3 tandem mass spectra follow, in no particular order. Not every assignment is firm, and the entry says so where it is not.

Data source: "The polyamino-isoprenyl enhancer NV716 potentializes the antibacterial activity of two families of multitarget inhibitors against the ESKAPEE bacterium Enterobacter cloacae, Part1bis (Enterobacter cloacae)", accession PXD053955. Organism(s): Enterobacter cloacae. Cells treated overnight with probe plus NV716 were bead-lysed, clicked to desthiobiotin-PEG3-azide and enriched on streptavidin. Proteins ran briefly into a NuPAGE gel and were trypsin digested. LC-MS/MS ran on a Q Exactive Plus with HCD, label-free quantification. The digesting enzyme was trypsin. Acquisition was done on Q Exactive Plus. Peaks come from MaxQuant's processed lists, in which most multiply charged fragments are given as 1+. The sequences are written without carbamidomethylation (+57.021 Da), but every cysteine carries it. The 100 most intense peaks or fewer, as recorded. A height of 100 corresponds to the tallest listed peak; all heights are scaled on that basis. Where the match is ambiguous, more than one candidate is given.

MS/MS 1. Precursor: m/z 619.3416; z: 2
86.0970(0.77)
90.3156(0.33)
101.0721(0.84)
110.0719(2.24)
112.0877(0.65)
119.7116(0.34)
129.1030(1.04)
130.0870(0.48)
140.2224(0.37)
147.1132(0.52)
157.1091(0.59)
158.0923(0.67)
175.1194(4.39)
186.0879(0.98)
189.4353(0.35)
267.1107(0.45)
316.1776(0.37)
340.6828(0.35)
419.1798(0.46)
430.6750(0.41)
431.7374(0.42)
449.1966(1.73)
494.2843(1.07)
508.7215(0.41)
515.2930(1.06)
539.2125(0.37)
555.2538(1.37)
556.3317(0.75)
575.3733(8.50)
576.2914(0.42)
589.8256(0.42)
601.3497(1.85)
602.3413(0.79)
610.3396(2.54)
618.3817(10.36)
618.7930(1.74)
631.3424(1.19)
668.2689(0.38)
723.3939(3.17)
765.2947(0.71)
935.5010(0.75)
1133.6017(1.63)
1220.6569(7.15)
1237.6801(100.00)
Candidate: none found

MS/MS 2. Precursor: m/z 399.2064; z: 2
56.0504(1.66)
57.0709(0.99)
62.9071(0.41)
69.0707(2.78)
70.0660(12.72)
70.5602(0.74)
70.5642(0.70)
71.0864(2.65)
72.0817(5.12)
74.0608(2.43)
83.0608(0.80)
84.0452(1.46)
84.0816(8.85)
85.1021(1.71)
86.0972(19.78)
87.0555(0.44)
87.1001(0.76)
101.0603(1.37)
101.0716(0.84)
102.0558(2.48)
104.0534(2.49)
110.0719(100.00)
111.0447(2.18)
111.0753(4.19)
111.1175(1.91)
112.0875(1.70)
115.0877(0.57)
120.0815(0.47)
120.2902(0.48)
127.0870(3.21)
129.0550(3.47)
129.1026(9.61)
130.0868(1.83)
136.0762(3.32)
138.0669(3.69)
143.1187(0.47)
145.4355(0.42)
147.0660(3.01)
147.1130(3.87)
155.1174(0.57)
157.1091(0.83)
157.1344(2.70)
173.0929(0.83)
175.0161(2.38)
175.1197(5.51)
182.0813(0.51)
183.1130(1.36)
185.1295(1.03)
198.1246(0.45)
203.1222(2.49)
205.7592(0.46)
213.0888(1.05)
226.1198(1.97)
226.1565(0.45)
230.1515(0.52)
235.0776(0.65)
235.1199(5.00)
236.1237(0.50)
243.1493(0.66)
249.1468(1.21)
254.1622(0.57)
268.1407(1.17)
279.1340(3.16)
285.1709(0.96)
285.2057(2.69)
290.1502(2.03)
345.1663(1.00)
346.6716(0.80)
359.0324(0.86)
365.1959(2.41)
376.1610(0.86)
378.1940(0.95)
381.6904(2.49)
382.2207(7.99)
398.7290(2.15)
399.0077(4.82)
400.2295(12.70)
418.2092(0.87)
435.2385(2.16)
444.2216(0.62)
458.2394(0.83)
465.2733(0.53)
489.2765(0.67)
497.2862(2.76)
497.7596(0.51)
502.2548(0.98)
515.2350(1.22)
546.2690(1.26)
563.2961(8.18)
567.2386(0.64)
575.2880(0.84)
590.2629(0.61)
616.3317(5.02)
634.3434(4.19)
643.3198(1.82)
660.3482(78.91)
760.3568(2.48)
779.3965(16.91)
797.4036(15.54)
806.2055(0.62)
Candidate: no peptide assigned

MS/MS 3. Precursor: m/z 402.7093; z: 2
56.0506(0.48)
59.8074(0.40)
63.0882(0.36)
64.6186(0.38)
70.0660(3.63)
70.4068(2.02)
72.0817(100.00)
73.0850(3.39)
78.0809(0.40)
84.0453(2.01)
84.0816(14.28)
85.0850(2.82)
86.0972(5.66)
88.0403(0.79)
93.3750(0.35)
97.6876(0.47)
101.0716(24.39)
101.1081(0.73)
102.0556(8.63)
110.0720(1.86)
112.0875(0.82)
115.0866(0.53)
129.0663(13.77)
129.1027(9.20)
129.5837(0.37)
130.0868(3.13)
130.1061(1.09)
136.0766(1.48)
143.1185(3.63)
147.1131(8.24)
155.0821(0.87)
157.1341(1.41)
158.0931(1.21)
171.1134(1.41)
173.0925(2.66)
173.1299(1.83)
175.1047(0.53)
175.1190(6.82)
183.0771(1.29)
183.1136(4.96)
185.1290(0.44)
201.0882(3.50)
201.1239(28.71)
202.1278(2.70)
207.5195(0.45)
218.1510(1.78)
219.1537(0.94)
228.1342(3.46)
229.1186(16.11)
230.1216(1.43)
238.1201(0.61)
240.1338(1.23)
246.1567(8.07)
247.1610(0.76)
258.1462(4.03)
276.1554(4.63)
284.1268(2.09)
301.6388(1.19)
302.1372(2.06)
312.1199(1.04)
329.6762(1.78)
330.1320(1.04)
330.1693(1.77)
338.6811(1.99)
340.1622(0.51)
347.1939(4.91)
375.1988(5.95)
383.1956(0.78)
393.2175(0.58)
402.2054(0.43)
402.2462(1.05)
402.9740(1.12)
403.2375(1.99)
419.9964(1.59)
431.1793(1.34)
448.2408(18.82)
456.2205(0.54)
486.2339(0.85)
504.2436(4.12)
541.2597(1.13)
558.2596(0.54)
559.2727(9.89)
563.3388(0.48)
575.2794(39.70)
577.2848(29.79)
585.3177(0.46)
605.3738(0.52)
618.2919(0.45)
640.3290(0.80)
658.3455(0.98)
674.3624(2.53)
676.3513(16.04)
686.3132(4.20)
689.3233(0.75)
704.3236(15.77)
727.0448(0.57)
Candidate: GAVETAEK
ID confidence: 95%
Ion assignments: 72.0817 (immonium V), 73.0850 (immonium V iso1), 84.0453 (immonium E-H2O), 84.0816 (immonium K-NH3), 85.0850 (immonium K-NH3 iso1), 101.0716 (a2), 101.1081 (immonium K), 102.0556 (immonium E), 129.0663 (b2), 129.1027 (y1-H2O), 130.0868 (y1-NH3), 130.1061 (y1-H2O iso1), 143.1185 (internal AV-CO), 147.1131 (y1), 155.0821 (internal TA-H2O), 171.1134 (internal AV), 173.0925 (internal TA), 183.0771 (internal AE-H2O), 201.0882 (internal AE), 201.1239 (internal VE-CO), 202.1278 (internal VE-CO iso1), 228.1342 (b3), 229.1186 (internal VE), 230.1216 (internal VE iso1), 258.1462 (y2-H2O), 276.1554 (y2), 284.1268 (internal ETA-H2O), 302.1372 (internal ETA), 329.6762 (y6-H2O++), 330.1693 (y3-NH3), 338.6811 (y6++), 347.1939 (y3), 431.1793 (internal ETAE), 448.2408 (y4), 559.2727 (y5-H2O), 577.2848 (y5), 658.3455 (y6-H2O), 676.3513 (y6)